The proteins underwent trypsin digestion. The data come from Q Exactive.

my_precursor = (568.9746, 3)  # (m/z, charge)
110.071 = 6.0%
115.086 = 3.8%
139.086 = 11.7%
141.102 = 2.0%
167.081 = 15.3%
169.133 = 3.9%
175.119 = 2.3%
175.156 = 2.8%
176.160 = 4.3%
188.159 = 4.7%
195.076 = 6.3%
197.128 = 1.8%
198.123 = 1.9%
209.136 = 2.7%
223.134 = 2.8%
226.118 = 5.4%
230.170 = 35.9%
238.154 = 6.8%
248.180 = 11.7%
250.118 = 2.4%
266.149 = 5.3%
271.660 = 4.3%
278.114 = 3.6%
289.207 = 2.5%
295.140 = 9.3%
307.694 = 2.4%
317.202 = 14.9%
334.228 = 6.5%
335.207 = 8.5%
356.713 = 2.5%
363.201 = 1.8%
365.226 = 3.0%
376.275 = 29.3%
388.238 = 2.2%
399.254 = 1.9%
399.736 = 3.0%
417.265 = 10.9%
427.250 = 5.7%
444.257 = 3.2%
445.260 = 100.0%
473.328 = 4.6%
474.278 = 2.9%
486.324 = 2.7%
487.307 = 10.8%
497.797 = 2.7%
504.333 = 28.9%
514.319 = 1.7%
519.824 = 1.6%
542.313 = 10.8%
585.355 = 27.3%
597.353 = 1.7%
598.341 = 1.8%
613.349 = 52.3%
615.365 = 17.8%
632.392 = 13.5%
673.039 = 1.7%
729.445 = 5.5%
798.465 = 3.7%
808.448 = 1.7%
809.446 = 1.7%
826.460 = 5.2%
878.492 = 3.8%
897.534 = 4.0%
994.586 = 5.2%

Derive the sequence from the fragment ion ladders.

For the precursor at m/z 568.9746 in charge state 3+, the neutral mass is 1703.902 Da.

y ladder from the C-terminus, baseline water + proton = 19.018:
y1 376.275: +357.257 = K(+229.16)
y2 504.333: +128.058 = Q
y3 632.392: +128.059 = Q
y4 729.445: +97.053 = P
End of the y ladder to MH+: 975.46 = a stretch that the mass alone does not identify

b series, reading in from the N-terminus, initial value a proton (1.007):
b1 317.202: +316.195 = S with the terminal +229.16
b2 445.260: +128.058 = Q
b3 542.313: +97.053 = P
b4 613.349: +71.036 = A

Joining the ladders at b 613.349 and y 729.445: 363.12 = a stretch that the mass alone does not identify

Partial sequence: [+229.1629]-SQPA[363.12]PQQK[+229.1629].

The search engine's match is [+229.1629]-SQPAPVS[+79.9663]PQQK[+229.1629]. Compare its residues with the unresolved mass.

363.12: PVS[+79.9663], 363.120 by calculation
Whole peptide: calculated 1703.901 Da, measured 1703.902.

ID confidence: high, 99%
Peak annotations: 169.13 = internal PV-CO, 197.13 = internal PV, 198.12 = internal QP-CO, 226.12 = internal QP, 230.17 = tag ion, 266.15 = internal PAP, 289.21 = a1, 317.20 = b1, 356.71 = y4-NH3(2+), 365.23 = y4(2+), 376.28 = y1, 399.74 = y5-H3PO4(2+), 417.27 = a2, 427.25 = b2-H2O, 445.26 = b2, 486.32 = y2-H2O, 487.31 = y2-NH3, 497.80 = y7-H3PO4(2+), 504.33 = y2, 514.32 = a3, 542.31 = b3, 585.36 = a4, 613.35 = b4, 615.37 = y3-NH3, 632.39 = y3, 729.45 = y4, 798.47 = y5-H3PO4, 878.49 = b7-H3PO4, 897.53 = y6-H3PO4, 994.59 = y7-H3PO4